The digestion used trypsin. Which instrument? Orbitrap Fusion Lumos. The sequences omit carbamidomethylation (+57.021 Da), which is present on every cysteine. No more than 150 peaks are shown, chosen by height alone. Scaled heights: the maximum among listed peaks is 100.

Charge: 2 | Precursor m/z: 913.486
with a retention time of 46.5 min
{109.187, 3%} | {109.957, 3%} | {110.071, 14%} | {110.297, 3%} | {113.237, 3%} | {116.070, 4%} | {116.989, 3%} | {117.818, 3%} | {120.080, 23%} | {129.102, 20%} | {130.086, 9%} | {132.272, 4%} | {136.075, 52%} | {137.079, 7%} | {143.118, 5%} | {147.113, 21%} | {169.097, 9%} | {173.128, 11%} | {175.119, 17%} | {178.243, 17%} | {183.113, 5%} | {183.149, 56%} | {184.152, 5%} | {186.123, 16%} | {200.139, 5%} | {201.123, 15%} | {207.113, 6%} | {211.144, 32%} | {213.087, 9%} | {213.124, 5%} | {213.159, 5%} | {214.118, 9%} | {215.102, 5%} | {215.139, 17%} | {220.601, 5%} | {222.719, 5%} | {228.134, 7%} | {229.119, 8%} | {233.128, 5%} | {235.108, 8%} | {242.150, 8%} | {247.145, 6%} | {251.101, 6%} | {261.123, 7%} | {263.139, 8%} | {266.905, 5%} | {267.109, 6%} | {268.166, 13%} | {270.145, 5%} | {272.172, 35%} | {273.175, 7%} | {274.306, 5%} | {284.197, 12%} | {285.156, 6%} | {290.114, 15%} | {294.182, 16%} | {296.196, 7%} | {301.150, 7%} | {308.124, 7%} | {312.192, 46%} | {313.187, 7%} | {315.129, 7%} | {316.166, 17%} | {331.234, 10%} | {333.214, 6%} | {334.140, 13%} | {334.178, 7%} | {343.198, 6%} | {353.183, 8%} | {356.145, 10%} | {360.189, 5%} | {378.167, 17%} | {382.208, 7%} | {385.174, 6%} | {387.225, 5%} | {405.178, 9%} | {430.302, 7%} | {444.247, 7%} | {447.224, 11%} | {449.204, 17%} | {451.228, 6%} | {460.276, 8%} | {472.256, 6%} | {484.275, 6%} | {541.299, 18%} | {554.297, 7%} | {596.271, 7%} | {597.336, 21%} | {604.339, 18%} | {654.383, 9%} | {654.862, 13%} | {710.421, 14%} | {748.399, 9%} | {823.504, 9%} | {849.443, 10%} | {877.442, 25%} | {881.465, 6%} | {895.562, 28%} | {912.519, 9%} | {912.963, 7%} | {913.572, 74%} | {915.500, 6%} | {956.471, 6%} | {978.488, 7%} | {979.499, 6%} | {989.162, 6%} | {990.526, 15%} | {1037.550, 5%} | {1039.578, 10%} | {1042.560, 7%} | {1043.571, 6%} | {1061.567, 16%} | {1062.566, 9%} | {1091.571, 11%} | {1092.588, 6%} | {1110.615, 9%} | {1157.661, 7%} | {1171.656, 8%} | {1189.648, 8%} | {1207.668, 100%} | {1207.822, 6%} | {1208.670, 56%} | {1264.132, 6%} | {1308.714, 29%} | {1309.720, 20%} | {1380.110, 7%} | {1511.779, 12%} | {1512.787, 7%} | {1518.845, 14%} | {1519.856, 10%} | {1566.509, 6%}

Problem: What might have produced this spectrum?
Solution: GSYPITPATDILHELAK
Est. probability: 99%

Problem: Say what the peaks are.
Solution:
  147.113 y1
  331.234 y3
  460.276 y4
  597.336 y5
  710.421 y6
  823.504 y7
  1039.578 y9
  1110.615 y10
  1207.668 y11
  604.339 y11 2+
  1308.714 y12
  654.862 y12 2+
  1518.845 y14
  308.124 b3
  405.178 b4
  129.102 y1-H2O
  130.086 y1-NH3
  200.139 y2-H2O
  201.123 y2-NH3
  1189.648 y11-H2O
  290.114 b3-H2O
  270.145 internal TPA
  294.182 internal PIT-H2O
  312.192 internal PIT
  385.174 internal PATD
  451.228 internal HELA
  110.071 imm(H)
  136.075 imm(Y)
  137.079 imm(Y) isotope
  1208.670 y11 isotope
  1309.720 y12 isotope
  1519.856 y14 isotope

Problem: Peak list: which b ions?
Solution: b3 and b4.

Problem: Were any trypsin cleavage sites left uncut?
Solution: Count: 0.

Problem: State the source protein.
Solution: 2-oxoacid:acceptor oxidoreductase subunit alpha (CTM58_07065, A0A2D3L691), residues 264 to 280; number of other genes with the same peptide: 12.